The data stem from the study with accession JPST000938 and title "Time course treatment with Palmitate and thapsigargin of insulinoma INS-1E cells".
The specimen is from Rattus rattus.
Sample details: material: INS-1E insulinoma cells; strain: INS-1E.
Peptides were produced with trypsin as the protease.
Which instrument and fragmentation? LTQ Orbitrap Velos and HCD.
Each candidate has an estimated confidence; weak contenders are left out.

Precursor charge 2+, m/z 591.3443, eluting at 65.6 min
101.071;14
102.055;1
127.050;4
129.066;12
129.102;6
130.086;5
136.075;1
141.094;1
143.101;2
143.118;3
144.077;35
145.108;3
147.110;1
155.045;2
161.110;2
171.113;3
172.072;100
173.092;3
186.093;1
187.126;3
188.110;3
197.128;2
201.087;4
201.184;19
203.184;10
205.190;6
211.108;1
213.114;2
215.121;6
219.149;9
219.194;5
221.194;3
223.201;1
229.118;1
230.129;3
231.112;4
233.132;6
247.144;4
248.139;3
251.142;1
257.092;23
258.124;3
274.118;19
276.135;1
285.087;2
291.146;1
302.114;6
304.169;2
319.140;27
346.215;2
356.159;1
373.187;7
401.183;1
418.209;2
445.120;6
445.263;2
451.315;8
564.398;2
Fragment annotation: 304.17 -> y2 +ER | 102.06 -> immonium E
Call: [iTRAQ8plex]-LAELFER (prob. 60%)
Observed mass: 1180.674 Da